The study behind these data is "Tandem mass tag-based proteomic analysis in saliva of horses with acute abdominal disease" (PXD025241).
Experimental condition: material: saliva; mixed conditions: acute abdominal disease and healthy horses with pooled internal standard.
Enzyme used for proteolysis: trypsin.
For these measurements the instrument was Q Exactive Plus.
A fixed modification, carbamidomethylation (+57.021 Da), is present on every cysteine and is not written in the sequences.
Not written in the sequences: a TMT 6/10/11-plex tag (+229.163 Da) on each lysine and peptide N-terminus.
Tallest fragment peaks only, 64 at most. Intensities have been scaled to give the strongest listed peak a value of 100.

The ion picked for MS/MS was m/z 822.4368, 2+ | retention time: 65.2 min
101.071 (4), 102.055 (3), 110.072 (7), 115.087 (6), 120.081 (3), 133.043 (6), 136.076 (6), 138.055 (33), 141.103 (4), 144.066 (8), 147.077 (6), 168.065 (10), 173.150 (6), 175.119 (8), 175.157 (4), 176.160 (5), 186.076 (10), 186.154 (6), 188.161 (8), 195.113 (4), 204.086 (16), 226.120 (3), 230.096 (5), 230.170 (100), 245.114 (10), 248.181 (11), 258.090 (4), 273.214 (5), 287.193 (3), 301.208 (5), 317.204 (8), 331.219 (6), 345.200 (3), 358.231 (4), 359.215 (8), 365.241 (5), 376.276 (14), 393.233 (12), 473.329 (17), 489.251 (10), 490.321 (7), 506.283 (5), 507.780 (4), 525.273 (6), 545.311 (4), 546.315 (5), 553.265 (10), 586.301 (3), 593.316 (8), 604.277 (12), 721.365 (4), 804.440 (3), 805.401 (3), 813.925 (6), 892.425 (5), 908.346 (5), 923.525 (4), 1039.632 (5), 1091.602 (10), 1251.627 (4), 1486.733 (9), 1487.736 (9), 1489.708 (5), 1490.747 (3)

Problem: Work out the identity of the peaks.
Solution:
376.276,y1+ +K
490.321,y2+ +N
923.525,y6+
1091.602,y8+ +PA
546.315,y8++
1251.627,y9+ +C
393.233,b1+ +Y
553.265,b2+ +C
721.365,b4+ +PA
892.425,b6+ +GN
365.241,a1+
525.273,a2+
813.925,parent-NH3++
133.043,imm C(cam)
136.076,imm Y
230.170,whole tag

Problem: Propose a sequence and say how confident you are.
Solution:
  YCPAGNYVNK (prob. 99%)

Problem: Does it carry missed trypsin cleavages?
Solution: Zero.